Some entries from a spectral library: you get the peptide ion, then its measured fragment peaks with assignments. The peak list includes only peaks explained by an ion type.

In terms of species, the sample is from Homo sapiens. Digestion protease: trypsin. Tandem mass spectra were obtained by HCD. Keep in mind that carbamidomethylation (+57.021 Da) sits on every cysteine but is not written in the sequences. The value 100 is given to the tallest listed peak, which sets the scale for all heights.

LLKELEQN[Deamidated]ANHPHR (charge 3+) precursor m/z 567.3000
[110.072, 34] (immonium H)
[175.119, 44] (y1+)
[199.181, 31] (a2+)
[215.140, 12] (int EL-CO)
[225.124, 8] (int EL-H2O)
[227.176, 6] (b2+)
[235.119, 11] (int HP)
[240.098, 6] (int EQ-H2O)
[240.135, 10] (int KE-H2O)
[242.186, 6] (int LK)
[243.134, 6] (int EL)
[258.110, 4] (int EQ)
[258.145, 4] (int KE)
[273.647, 6] (y4++)
[312.180, 7] (y2+)
[322.159, 5] (y5-NH3++)
[357.676, 6] (y6-NH3++)
[366.189, 15] (y6++)
[391.220, 4] (y3-H2O+)
[409.232, 100] (y3+)
[423.701, 5] (y7++)
[466.303, 4] (b4-H2O+)
[479.220, 11] (y8-NH3++)
[484.315, 8] (b4+)
[491.912, 9] (y12+++)
[543.249, 5] (y9-H2O++)
[546.291, 14] (y4+)
[608.796, 11] (y10++)
[660.336, 12] (y5+)
[664.309, 7] (y11-H2O++)
[673.314, 7] (y11++)
[673.815, 9] (y11++ iso1)
[714.344, 4] (y6-NH3+)
[728.856, 6] (y12-NH3++)
[731.372, 35] (y6+)
[737.362, 9] (y12++)
[737.864, 13] (y12++ iso1)
[829.371, 6] (y7-NH3+)
[846.398, 22] (y7+)
[957.437, 4] (y8-NH3+)
[974.462, 7] (y8+)
P(correct): 99%

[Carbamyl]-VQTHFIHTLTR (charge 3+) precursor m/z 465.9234
[101.072, 30] (immonium Q)
[110.072, 97] (immonium H)
[112.088, 7] (immonium R-NH3)
[115.087, 100] (a1+)
[120.081, 22] (immonium F)
[143.082, 25] (b1+)
[175.120, 12] (y1+)
[239.114, 43] (int TH)
[285.135, 8] (int HF)
[314.183, 11] (y5++)
[367.172, 7] (int QTH)
[386.183, 21] (int THF)
[389.251, 27] (y3+)
[444.260, 7] (y7++)
[459.920, 8] (prec-H2O+++)
[460.247, 10] (prec-NH3+++)
[490.299, 74] (y4+)
[503.785, 7] (y8-H2O++)
[512.789, 59] (y8++)
[554.308, 19] (y9-H2O++)
[563.312, 72] (y9++)
[618.336, 42] (y10-H2O++)
[618.832, 63] (y10-NH3++)
[627.356, 52] (y5+)
[639.289, 6] (b5-NH3+)
[656.315, 11] (b5+)
[740.444, 40] (y6+)
[769.400, 7] (b6+)
[887.514, 64] (y7+)
P(correct): 99%

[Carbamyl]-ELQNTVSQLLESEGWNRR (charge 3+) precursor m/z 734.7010
[101.072, 13] (immonium Q)
[102.056, 19] (immonium E)
[145.061, 20] (a1+)
[159.092, 4] (immonium W)
[173.056, 56] (b1+)
[175.119, 13] (y1+)
[201.124, 5] (int TV)
[215.140, 11] (int LE-CO)
[216.098, 6] (int NT)
[225.124, 9] (int LE-H2O)
[242.150, 19] (int LQ)
[243.109, 5] (int QN)
[243.133, 3] (int LE)
[258.145, 3] (a2+)
[286.140, 15] (b2+)
[452.722, 4] (y7++)
[573.787, 4] (y9++)
[630.333, 6] (y10++)
[688.365, 5] (y5+)
[694.358, 8] (y11++)
[737.875, 55] (y12++)
[787.409, 38] (y13++)
[828.931, 3] (y14-H2O++)
[837.933, 37] (y14++)
[885.950, 14] (y15-H2O++)
[894.955, 100] (y15++)
[949.980, 7] (y16-H2O++)
[950.474, 32] (y16-NH3++)
[958.984, 39] (y16++)
[1007.014, 4] (y17-NH3++)
[1015.526, 22] (y17++)
P(correct): 99%